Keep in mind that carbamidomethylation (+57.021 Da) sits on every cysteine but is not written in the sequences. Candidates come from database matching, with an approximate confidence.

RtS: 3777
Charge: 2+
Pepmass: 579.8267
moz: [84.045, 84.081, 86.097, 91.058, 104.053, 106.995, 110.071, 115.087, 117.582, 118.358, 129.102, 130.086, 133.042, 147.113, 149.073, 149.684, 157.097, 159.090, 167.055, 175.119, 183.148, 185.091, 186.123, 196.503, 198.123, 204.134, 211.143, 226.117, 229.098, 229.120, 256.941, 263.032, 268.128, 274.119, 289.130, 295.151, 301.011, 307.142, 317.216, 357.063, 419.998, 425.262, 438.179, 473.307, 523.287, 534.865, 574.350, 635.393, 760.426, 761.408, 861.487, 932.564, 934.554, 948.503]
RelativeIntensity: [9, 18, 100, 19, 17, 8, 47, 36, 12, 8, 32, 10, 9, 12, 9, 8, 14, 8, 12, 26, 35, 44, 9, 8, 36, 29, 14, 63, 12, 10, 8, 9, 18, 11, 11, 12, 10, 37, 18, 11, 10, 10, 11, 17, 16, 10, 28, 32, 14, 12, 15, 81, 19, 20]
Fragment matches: 147.113: y1, 204.134: y2, 317.216: y3, 473.307: y5, 574.350: y6, 760.426: y7, 861.487: y8, 948.503: y9, 523.287: y10^2, 211.143: b2, 129.102: y1-H2O, 130.086: y1-NH3, 186.123: y2-H2O, 183.148: a2, 84.081: Imm-K-NH3, 86.097: Imm-L/I, 159.090: Imm-W
Potential peptides:
  LPSTWTGVLGK, 0.99
Elemental formula: C54H87N13O15
Calculated mass: 1157.6445 Da
Error: -4.8 ppm
Cleavages seen: 9 of 10
Protein match: histidine kinase (NITMOv2_2703, A0A0K2GE31)
Position in protein: 52-62
Protein's organism: Nitrospira moscoviensis
Neutral mass: 1157.639 Da

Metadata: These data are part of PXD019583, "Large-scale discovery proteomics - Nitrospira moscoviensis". Sample origin: Nitrospira moscoviensis. Recorded for this sample: run type: fraction series; strain: M-1; genome: NZ_CP011801.1; material: cells; medium: NOB mineral salts medium with nitrite; setting: membrane bioreactor, steady state; extract: soluble protein fraction, high pH reversed-phase fractionated; fraction: high pH fraction 7. Proteins were cut into peptides with trypsin. The data come from Q Exactive.